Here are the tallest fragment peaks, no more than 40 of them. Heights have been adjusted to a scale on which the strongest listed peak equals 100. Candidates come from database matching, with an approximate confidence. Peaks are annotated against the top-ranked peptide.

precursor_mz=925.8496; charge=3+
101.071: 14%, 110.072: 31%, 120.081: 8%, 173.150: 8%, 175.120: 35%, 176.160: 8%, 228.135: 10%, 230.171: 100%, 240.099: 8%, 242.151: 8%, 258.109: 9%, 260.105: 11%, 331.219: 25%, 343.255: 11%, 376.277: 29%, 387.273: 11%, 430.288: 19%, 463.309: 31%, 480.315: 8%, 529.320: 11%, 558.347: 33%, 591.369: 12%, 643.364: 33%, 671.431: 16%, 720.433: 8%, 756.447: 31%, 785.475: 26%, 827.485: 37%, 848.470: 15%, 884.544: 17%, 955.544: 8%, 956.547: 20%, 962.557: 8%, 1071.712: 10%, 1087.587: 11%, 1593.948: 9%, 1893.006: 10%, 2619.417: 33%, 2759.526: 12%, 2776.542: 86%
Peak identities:
175.120,y1
387.273,y3
1071.712,y7
331.219,b1
430.288,b2
558.347,b3
671.431,b4
785.475,b5
884.544,b6
101.071,immonium Q
230.171,tag ion
Candidate peptides:
  (tmt)-TVQLNVC(cam)SSEEVEK(tmt)VVEIVR	good
PTMs: a TMT 6/10/11-plex tag on the N-terminus, carbamidomethylation on C7 and a TMT 6/10/11-plex tag on K14 | Elemental formula: C114[13C]8H209N29[15N]2O39S | Error: +0.6 ppm | Share of listed intensity explained: 37% | Bond coverage: 9 of 19 | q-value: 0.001 | From protein: D-beta-hydroxybutyrate dehydrogenase, mitochondrial (BDH1, Q02338) | Location: 109-128 | Organism: Homo sapiens | Observed mass: 2774.527 Da

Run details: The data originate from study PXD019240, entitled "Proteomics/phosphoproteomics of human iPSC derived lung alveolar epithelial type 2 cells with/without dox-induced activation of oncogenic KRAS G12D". The biological source of the sample is Homo sapiens. Protease for the digest: trypsin. For these measurements the instrument was Q Exactive HF-X. Fragments with a clear isotope pattern were recalculated as singly charged ions.